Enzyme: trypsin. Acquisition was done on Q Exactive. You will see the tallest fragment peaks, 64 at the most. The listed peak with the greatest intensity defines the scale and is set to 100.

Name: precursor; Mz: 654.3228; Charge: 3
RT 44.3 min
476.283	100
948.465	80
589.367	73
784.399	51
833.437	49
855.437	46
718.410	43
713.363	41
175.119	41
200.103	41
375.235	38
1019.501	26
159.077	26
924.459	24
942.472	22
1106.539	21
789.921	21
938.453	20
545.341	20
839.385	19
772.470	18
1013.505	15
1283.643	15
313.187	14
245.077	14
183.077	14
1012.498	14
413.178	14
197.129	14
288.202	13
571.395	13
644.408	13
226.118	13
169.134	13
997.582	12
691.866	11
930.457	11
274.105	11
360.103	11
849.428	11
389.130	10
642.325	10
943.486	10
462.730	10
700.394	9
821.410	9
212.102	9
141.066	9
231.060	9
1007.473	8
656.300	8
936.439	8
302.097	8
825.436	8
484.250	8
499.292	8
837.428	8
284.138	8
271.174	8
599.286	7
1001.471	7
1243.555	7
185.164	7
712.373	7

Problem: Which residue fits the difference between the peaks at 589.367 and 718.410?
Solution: Between the peaks lies a gap of 129.043, matching glutamate (E), for which the residue mass is 129.043.

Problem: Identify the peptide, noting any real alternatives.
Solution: KPWETAAASADDELTSLR 99%

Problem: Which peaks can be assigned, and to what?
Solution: 141.066 [AS-H2O internal] | 159.077 [AS internal] | 175.119 [y1+] | 231.060 [DD internal] | 245.077 [DE internal] | 271.174 [y2-NH3+] | 274.105 [SAD internal] | 284.138 [PW internal] | 288.202 [y2+] | 302.097 [ADD internal] | 360.103 [DDE internal] | 375.235 [y3+] | 389.130 [SADD internal] | 462.730 [b9-H2O++] | 476.283 [y4+] | 589.367 [y5+] | 642.325 [b5+] | 656.300 [PWETAA internal] | 700.394 [y6-H2O+] | 713.363 [b6+] | 718.410 [y6+] | 784.399 [b7+] | 833.437 [y7+] | 837.428 [b8-H2O+] | 855.437 [b8+] | 924.459 [b9-H2O+] | 930.457 [y8-H2O+] | 942.472 [b9+] | 948.465 [y8+] | 1013.505 [b10+] | 1019.501 [y9+] | 1106.539 [y10+] | 1243.555 [b12+]

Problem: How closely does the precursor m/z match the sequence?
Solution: Calc. m/z 654.3252, error -3.7 ppm.

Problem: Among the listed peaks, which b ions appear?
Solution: b5, b6, b7, b8, b9, b10 and b12.

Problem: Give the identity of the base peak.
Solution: You are looking at y4+ at m/z 476.283, which corresponds to the last 4 residues (TSLR), charge 1+.

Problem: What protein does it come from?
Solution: PadR-like family Transcriptional regulator (FRAAL1119, Q0RRN4), residues 211 to 228.